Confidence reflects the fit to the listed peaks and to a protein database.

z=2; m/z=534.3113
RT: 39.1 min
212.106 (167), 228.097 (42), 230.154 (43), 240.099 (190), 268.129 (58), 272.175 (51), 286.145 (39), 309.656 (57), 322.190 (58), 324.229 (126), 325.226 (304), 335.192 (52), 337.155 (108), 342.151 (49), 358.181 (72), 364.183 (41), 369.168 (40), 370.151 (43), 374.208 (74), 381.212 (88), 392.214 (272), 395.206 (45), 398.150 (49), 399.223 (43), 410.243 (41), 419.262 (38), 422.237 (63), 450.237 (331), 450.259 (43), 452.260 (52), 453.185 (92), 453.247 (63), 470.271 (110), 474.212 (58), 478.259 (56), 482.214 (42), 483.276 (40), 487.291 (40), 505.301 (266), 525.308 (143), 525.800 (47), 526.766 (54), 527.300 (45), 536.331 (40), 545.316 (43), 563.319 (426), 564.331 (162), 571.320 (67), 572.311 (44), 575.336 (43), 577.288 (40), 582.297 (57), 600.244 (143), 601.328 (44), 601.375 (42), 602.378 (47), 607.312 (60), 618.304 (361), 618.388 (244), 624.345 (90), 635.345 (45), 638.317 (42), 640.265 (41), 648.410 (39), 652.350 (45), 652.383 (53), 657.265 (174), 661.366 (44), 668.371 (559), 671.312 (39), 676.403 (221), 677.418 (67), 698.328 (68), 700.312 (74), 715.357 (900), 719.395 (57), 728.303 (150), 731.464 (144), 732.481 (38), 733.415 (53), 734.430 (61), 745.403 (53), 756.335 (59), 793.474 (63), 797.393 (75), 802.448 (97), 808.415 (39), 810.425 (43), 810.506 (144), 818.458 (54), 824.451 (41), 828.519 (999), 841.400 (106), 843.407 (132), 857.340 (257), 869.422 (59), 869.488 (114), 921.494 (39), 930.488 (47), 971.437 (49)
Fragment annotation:
- 335.192: y3
- 392.214: y4
- 505.301: y5
- 618.388: y6
- 731.464: y7
- 828.519: y8
- 470.271: y9++
- 240.099: b2
- 337.155: b3
- 450.237: b4
- 563.319: b5
- 676.403: b6
- 733.415: b7
- 921.494: b9
- 230.154: y2-H2O
- 374.208: y4-H2O
- 487.291: y5-H2O
- 810.506: y8-H2O
- 545.316: b5-H2O
- 802.448: b8-H2O
- 212.106: a2
- 422.237: a4
- 648.410: a6
- 525.308: precursor-H2O++
- 525.800: precursor-NH3++
- 324.229: PLL internal
Proposed sequence: QE[Dehydrated]PLLIGSTK
Estimated confidence: 90%
Not ruled out: -
Chemical formula: C48H82N12O15
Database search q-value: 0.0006
Protein: Fatty acid synthase (FASN, P49327)
Measured neutral mass: 1066.608 Da

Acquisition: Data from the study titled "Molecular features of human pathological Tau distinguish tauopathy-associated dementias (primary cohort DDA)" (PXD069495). organism=Homo sapiens. The sample: material: cerebral cortex; clinical group: chronic traumatic encephalopathy; extract: sarkosyl-insoluble fraction. The peptides result from digestion with trypsin. Mass spectrometer used: timsTOF Pro.